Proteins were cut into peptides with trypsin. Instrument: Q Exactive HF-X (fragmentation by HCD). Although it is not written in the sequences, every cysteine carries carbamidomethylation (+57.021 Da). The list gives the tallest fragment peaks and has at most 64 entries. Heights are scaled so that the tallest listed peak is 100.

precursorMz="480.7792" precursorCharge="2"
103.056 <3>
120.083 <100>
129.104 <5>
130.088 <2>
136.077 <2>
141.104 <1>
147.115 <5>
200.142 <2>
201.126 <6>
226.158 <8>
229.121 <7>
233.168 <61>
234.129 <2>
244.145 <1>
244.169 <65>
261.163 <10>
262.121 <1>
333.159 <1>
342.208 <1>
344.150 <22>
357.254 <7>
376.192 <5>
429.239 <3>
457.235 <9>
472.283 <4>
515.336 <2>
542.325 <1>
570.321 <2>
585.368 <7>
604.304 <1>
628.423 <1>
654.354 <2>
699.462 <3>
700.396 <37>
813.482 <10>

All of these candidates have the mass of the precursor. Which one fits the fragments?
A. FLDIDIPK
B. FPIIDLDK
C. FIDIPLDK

The answer is A, FLDIDIPK. How many b and y ions match? 10 for A, 2 for B and 7 for C.

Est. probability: 99%
Ions assigned:
147.115	y1
244.169	y2
357.254	y3
472.283	y4
585.368	y5
700.396	y6
813.482	y7
261.163	b2
376.192	b3
604.304	b5
129.104	y1-H2O
130.088	y1-NH3
226.158	y2-H2O
233.168	a2
201.126	LD-CO internal
229.121	LD internal
342.208	LDI internal
344.150	DID internal
457.235	LDID internal
120.083	immonium F
Another precursor seems to contribute: NFAIIGLGR (2+), giving b2 262.121, b3 333.159, y5 515.336, y6 628.423, y7 699.462